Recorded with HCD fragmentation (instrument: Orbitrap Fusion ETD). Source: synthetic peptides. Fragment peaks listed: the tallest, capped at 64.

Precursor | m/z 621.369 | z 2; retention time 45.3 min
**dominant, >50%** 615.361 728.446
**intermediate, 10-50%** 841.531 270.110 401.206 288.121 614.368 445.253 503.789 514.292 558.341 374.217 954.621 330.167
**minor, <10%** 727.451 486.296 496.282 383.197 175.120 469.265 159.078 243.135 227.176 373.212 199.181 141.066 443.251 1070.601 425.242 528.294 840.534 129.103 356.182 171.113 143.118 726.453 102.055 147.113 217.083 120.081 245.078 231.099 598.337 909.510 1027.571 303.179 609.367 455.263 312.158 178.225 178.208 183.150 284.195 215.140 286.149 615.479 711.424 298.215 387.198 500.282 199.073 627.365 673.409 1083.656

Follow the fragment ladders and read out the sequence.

The uncharged mass of the precursor at m/z 621.369 (2+) is 1240.723 Da.

Take water plus a proton (19.018) as the start and read the y series from the C-terminus:
y1 175.120: +156.102 = R
y2 303.179: +128.059 = Q
y3 374.217: +71.038 = A
y4 445.253: +71.036 = A
y5 558.341: +113.088 = L/I
y6 615.361: +57.020 = G
y7 728.446: +113.085 = L/I
y8 841.531: +113.085 = L/I
y9 954.621: +113.090 = L/I
y10 1083.656: +129.035 = E
Difference between MH+ and the last y ion: 158.07 = possibly A + S, or G + T (order not shown)

Start at 1.007 (a proton) and follow the b series from the N-terminus:
b2 159.078: +158.071 = possibly A + S, or G + T (order not shown)
b3 288.121: +129.043 = E
b4 401.206: +113.085 = L/I
b5 514.292: +113.086 = L/I

Combined: {158.071}ELLLGLAAQR. These steps give only the mass of each gap. I and L are not distinguished.

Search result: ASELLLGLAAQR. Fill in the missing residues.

AS accounts for the 158.071 gap (calc. 158.069).
Whole peptide: calculated 1240.714 Da, measured 1240.723.

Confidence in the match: confident
Identified fragments: [(102.06, "Imm-E"), (141.07, "b2-H2O"), (143.12, "internal LG-CO"), (159.08, "b2"), (171.11, "internal LG"), (175.12, "y1"), (199.07, "internal SE-H2O"), (199.18, "internal LL-CO"), (215.14, "internal EL-CO"), (217.08, "internal SE"), (227.18, "internal LL"), (243.14, "internal EL"), (270.11, "b3-H2O"), (284.20, "internal LLG"), (288.12, "b3"), (303.18, "y2"), (312.16, "internal SEL-H2O"), (330.17, "internal SEL"), (373.21, "a4"), (374.22, "y3"), (383.20, "b4-H2O"), (401.21, "b4"), (443.25, "internal SELL"), (445.25, "y4"), (486.30, "a5"), (496.28, "b5-H2O"), (514.29, "b5"), (558.34, "y5"), (598.34, "y6-NH3"), (609.37, "b6-H2O"), (615.36, "y6"), (711.42, "y7-NH3"), (728.45, "y7"), (841.53, "y8"), (954.62, "y9"), (1083.66, "y10")]